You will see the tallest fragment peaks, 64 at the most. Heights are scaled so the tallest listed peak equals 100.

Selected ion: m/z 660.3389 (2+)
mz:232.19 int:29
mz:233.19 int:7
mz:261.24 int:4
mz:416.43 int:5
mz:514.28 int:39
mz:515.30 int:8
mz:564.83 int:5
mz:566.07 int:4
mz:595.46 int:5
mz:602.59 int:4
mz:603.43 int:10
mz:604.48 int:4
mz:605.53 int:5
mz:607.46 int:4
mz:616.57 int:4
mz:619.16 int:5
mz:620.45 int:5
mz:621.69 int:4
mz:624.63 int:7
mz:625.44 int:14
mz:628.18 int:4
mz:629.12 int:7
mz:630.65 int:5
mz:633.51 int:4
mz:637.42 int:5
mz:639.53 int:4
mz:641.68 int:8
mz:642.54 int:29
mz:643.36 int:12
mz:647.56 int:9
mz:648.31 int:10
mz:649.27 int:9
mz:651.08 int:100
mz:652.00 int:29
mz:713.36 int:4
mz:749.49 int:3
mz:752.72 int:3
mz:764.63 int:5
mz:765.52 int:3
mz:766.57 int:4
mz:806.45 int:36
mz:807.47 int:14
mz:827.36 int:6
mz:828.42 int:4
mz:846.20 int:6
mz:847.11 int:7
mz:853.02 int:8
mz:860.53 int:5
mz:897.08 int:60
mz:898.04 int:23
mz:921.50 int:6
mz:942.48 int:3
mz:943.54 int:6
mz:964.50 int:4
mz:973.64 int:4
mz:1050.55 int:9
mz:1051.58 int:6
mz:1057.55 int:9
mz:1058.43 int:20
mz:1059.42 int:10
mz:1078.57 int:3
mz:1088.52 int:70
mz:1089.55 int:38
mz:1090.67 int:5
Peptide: IREDGAAFLDGR
Confidence: 0.99
PTMs: none; Formula: C56H90N18O19; Theoretical neutral mass: 1318.6630 Da; Bonds covered: 8 of 11; Neutral mass: 1318.663 Da; Order not fixed by the main ion series: I1-R2, G11-R12
Fragment ions:
mz:232.19 int:29 (y2)
mz:233.19 int:7 (unknown)
mz:261.24 int:4 (unknown)
mz:416.43 int:5 (unknown)
mz:514.28 int:39 (b4)
mz:515.30 int:8 (b4 isotope)
mz:564.83 int:5 (unknown)
mz:566.07 int:4 (unknown)
mz:595.46 int:5 (unknown)
mz:602.59 int:4 (unknown)
mz:603.43 int:10 (unknown)
mz:604.48 int:4 (unknown)
mz:605.53 int:5 (unknown)
mz:607.46 int:4 (y5)
mz:616.57 int:4 (unknown)
mz:619.16 int:5 (unknown)
mz:620.45 int:5 (unknown)
mz:621.69 int:4 (unknown)
mz:624.63 int:7 (unknown)
mz:625.44 int:14 (unknown)
mz:628.18 int:4 (unknown)
mz:629.12 int:7 (unknown)
mz:630.65 int:5 (unknown)
mz:633.51 int:4 (unknown)
mz:637.42 int:5 (unknown)
mz:639.53 int:4 (unknown)
mz:641.68 int:8 (unknown)
mz:642.54 int:29 (unknown)
mz:643.36 int:12 (unknown)
mz:647.56 int:9 (unknown)
mz:648.31 int:10 (unknown)
mz:649.27 int:9 (unknown)
mz:651.08 int:100 (precursor-H2O++)
mz:652.00 int:29 (unknown)
mz:713.36 int:4 (b7)
mz:749.49 int:3 (y7)
mz:752.72 int:3 (unknown)
mz:764.63 int:5 (unknown)
mz:765.52 int:3 (unknown)
mz:766.57 int:4 (unknown)
mz:806.45 int:36 (y8)
mz:807.47 int:14 (y8 isotope)
mz:827.36 int:6 (unknown)
mz:828.42 int:4 (unknown)
mz:846.20 int:6 (unknown)
mz:847.11 int:7 (unknown)
mz:853.02 int:8 (unknown)
mz:860.53 int:5 (b8)
mz:897.08 int:60 (unknown)
mz:898.04 int:23 (unknown)
mz:921.50 int:6 (y9)
mz:942.48 int:3 (unknown)
mz:943.54 int:6 (unknown)
mz:964.50 int:4 (unknown)
mz:973.64 int:4 (b9)
mz:1050.55 int:9 (y10)
mz:1051.58 int:6 (y10 isotope)
mz:1057.55 int:9 (unknown)
mz:1058.43 int:20 (unknown)
mz:1059.42 int:10 (unknown)
mz:1078.57 int:3 (unknown)
mz:1088.52 int:70 (b10)
mz:1089.55 int:38 (b10 isotope)
mz:1090.67 int:5 (unknown)

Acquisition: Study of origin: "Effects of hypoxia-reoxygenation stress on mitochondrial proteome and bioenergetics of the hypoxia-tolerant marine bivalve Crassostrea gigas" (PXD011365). The sample under study is from Magallana gigas. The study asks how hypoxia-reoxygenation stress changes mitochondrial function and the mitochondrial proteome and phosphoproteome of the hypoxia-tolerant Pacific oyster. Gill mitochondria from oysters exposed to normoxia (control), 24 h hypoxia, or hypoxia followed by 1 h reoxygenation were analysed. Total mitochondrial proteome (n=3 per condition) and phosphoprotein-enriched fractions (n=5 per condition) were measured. Experimental condition: material: gill mitochondria; extract: phosphoprotein-enriched mitochondrial proteins. The enzyme used for digestion was trypsin. The fragment scans are low resolution (about ±0.5 m/z).